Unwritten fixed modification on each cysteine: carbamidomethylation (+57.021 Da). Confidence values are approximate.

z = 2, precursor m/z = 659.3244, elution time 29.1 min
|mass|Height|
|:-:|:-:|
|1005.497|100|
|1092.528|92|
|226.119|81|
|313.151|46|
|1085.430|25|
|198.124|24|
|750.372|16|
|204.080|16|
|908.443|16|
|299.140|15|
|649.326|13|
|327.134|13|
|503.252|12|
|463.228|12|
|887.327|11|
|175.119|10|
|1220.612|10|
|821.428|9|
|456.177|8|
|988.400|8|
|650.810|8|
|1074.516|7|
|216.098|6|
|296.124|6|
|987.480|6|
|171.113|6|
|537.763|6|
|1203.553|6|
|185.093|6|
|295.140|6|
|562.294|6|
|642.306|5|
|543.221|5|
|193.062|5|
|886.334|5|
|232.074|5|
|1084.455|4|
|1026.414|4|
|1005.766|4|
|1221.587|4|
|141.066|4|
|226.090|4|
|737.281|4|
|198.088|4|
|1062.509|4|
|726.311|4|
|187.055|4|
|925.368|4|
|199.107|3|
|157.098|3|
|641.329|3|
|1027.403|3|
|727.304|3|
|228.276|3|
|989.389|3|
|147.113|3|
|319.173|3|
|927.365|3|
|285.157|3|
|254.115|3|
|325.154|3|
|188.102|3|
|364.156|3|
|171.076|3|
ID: PQSPSATSVGSGSR
Confidence in the match: 99%
PTMs: none | Monoisotopic mass: 1316.6321 Da | Share of listed intensity explained: 69% | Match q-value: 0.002 | Taxon: Bombyx mori | Stretches of unproven order: P1-Q2, S5-A6, G10-S11, G12-S13
Fragment annotation: internal VG at 157.10; y1 at 175.12; internal SP at 185.09; internal QS-CO at 188.10; internal QS-H2O at 198.09; a2 at 198.12; internal QS at 216.10; b2 at 226.12; a3 at 285.16; b3-H2O at 295.14; b3-NH3 at 296.12; b3 at 313.15; y3 at 319.17; y5 at 463.23; y11^2 at 503.25; y12-H2O^2 at 537.76; y6 at 562.29; y7 at 649.33; precursor-NH3^2 at 650.81; y8 at 750.37; y10 at 908.44; y11-H2O at 987.48; y11 at 1005.50; y12-H2O at 1074.52; y12 at 1092.53; y13-NH3 at 1203.55

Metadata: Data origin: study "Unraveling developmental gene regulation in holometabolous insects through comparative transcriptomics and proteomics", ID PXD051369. The biological material was derived from Bombyx mori. Recorded for this sample: material: whole animal; time: egg, freshly laid (white); stage: egg. enzyme=trypsin. Acquired on Orbitrap Exploris 480 with HCD.